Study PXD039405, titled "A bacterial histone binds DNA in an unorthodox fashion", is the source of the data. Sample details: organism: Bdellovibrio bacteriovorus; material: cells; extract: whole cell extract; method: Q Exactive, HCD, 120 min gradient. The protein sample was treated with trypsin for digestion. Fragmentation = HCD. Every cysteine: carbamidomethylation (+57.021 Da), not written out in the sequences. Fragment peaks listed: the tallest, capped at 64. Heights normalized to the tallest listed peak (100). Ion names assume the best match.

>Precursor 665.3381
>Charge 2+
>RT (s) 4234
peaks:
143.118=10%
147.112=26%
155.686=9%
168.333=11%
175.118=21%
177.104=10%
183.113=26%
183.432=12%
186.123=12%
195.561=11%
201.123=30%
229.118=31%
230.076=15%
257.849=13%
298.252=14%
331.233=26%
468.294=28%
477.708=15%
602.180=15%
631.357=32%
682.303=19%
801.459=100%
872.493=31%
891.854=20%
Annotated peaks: 147.11 is y1 +K, 331.23 is y3 +AL, 468.29 is y4 +H, 631.36 is y5 +Y, 801.46 is y7 +GL, 872.49 is y8 +A, 229.12 is b2 +LD, 682.30 is b7-NH3, 201.12 is a2, 230.08 is int(DN)
Sequence: LDDNAGLYHALK (prob. 90%)
Mods: none; Calculated mass: 1328.6725 Da; Share of listed intensity explained: 63%; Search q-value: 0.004; Observed mass: 1328.662 Da; Order not shown by the fragments: L1-D2, D3-N4, G6-L7, A10-L11